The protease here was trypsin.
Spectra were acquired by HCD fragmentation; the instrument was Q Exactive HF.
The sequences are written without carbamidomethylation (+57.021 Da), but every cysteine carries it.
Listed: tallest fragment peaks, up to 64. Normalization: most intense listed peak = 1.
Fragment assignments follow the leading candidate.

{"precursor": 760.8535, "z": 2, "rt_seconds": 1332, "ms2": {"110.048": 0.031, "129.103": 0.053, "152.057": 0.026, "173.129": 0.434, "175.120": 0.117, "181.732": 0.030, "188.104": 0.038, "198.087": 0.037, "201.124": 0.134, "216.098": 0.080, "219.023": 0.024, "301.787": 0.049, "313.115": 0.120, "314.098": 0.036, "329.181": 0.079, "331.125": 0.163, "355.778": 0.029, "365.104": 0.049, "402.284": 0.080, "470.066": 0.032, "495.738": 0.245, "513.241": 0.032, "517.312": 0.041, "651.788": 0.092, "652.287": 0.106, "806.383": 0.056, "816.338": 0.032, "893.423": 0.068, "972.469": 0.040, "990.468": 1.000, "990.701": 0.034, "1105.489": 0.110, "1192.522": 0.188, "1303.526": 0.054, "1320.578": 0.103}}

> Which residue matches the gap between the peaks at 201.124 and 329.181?
With a residue mass of 128.059, glutamine (Q) matches the gap of 128.057.

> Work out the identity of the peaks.
* 173.129 = a2
* 175.120 = y1
* 188.104 = internal QS-CO
* 198.087 = internal QS-H2O
* 201.124 = b2
* 216.098 = internal QS
* 313.115 = internal QSD-H2O
* 329.181 = b3
* 331.125 = internal QSD
* 402.284 = y3
* 495.738 = y8^2
* 513.241 = b5-H2O
* 517.312 = y4
* 651.788 = y11-H2O^2
* 652.287 = y11-NH3^2
* 806.383 = y6
* 893.423 = y7
* 972.469 = y8-H2O
* 990.468 = y8
* 1105.489 = y9
* 1192.522 = y10
* 1320.578 = y11

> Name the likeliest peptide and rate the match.
TVQSDPSCEDVKR
Probability: 99%

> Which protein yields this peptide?
Isoform 2 of ADP-ribosylation factor-like protein 6 (Arl6, O88848-2, Mus musculus), residues 181 to 193.